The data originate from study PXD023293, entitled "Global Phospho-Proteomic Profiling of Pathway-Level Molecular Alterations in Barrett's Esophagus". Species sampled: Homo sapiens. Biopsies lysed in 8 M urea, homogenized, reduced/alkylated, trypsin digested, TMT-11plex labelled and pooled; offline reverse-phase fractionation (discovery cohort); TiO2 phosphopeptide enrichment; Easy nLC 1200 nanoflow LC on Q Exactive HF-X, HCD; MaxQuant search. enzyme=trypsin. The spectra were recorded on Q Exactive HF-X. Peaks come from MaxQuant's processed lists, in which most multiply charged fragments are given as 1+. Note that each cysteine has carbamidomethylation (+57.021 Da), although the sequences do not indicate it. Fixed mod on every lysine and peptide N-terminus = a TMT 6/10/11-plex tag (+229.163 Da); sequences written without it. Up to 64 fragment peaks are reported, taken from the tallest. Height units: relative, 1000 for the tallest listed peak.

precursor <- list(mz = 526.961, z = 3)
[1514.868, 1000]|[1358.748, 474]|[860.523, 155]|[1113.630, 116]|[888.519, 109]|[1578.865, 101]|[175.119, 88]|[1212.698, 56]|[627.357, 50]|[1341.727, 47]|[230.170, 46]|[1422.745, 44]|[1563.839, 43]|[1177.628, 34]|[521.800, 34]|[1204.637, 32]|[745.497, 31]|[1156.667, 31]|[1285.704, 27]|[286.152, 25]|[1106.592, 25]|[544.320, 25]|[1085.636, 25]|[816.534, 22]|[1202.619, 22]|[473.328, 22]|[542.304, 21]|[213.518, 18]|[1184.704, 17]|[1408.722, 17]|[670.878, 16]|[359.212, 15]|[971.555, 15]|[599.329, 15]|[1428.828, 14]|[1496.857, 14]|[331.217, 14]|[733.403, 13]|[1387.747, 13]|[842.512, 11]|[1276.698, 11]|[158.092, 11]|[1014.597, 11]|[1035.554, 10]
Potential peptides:
#1 EGKDM[+15.9949]AAVQR, fairly high, 90%
Molecular formula: C60[13C]8H117N17[15N]2O21S
Monoisotopic mass: 1577.8601 Da
Observed mass: 1577.861 Da
Cleavage: one end was not made by the enzyme
Labelled peaks:
[1514.868, 1000] = ?|[1358.748, 474] = ?|[860.523, 155] = a4|[1113.630, 116] = b7-CH4SO|[888.519, 109] = b4|[1578.865, 101] = precursor|[175.119, 88] = y1|[1212.698, 56] = b8-CH4SO|[627.357, 50] = y6-CH4SO|[1341.727, 47] = ?|[230.170, 46] = intact tag|[1422.745, 44] = ?|[1563.839, 43] = ?|[1177.628, 34] = b7|[521.800, 34] = ?|[1204.637, 32] = ?|[745.497, 31] = a3|[1156.667, 31] = y9-CH4SO|[1285.704, 27] = ?|[286.152, 25] = y2-NH3|[1106.592, 25] = b6|[544.320, 25] = y5|[1085.636, 25] = ?|[816.534, 22] = ?|[1202.619, 22] = ?|[473.328, 22] = ?|[542.304, 21] = ?|[213.518, 18] = ?|[1184.704, 17] = ?|[1408.722, 17] = ?|[670.878, 16] = ?|[359.212, 15] = b1|[971.555, 15] = b5-CH4SO|[599.329, 15] = ?|[1428.828, 14] = ?|[1496.857, 14] = ?|[331.217, 14] = a1|[733.403, 13] = ?|[1387.747, 13] = ?|[842.512, 11] = ?|[1276.698, 11] = b8|[158.092, 11] = y1-NH3|[1014.597, 11] = ?|[1035.554, 10] = b5